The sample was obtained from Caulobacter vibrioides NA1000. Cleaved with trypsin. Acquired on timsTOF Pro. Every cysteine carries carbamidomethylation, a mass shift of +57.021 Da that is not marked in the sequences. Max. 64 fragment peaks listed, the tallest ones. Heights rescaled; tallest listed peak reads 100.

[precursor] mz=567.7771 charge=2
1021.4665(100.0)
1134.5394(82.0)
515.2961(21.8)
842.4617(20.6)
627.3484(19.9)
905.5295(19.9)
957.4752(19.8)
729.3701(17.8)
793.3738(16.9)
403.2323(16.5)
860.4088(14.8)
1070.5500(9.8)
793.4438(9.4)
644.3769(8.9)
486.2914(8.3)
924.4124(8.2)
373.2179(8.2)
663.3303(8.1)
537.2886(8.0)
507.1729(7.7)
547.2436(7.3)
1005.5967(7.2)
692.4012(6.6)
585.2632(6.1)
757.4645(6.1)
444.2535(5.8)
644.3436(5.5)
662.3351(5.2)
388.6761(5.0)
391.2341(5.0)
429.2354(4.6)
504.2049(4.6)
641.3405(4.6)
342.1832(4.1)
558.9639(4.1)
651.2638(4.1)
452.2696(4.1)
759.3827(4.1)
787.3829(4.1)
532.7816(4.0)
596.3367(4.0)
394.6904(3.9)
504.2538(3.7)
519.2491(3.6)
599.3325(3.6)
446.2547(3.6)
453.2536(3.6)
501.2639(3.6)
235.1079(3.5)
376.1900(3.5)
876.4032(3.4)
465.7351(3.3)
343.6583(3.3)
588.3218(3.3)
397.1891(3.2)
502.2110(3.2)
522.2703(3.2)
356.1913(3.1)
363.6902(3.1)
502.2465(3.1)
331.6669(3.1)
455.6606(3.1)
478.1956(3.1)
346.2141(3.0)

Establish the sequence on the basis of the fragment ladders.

At charge 2+, a precursor m/z of 567.7771 gives a neutral mass of 1133.540 Da.

y series from the C-terminal end, starting value H2O + H+ (19.018):
y? 373.2179: +354.2001 = residues not identified by this step
y? 444.2535: +71.0356 = A
y? 515.2961: +71.0426 = A
y? 662.3351: +147.0390 = M(+15.99)
y? 793.3738: +131.0387 = M
y? 924.4124: +131.0386 = M
y? 1021.4665: +97.0541 = P
The whole peptide (MH+) lies 113.08 above the last y ion, matching L/I

These singly charged ions give only part of the sequence: LPMMM[Oxidation]AA<gap 354.2001>. Each L may be isoleucine.

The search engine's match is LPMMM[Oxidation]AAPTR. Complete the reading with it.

PTR weighs 354.202, for the gap of 354.2001.
Whole peptide: calculated 1133.540 Da, measured 1133.540.

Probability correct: 0.98
Assigned peaks: y3 +PTR = 373.2179, y4 +A = 444.2535, y5 +A = 515.2961, y6 +M[Oxidation] = 662.3351, y6^2 = 331.6669, y7 +M = 793.3738, y7^2 = 397.1891, y8 +M = 924.4124, y9 +P = 1021.4665, b3 +LPM = 342.1832, y3-NH3 = 356.1913, y7-CH4SO = 729.3701, y7-NH3^2 = 388.6761, y8-CH4SO = 860.4088